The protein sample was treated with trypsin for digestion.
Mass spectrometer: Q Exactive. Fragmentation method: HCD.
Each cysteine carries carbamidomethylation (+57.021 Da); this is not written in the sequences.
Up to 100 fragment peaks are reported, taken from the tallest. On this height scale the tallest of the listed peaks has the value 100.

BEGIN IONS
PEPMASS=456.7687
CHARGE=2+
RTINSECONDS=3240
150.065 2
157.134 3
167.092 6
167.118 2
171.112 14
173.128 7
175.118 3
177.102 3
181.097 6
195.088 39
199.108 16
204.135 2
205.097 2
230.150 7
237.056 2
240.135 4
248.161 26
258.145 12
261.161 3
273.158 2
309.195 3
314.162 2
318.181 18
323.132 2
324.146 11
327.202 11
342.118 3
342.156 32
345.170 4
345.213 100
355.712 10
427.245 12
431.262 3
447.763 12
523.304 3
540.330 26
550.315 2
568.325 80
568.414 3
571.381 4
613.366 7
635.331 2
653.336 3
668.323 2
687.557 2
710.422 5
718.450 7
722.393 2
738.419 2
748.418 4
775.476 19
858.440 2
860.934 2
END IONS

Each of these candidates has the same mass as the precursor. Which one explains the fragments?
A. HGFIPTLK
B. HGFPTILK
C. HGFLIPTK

Answer: C (HGFLIPTK). Matched fragment ions of the b and y series: 6 for A, 6 for B and 8 for C.

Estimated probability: 99%
Labelled peaks:
y2 248.16
y3 345.21
y5 571.38
y6 718.45
y7 775.48
b2 195.09
b3 342.16
b5 568.33
y2-18 230.15
y3-18 327.20
b3-18 324.15
b5-18 550.32
b7-18 748.42
a2 167.09
a3 314.16
a5 540.33
prec-18^2+ 447.76
int(PT-28) 171.11
int(GF-28) 177.10
int(PT-18) 181.10
int(PT) 199.11
int(GF) 205.10
int(FL) 261.16
int(GFL) 318.18
int(GFLI) 431.26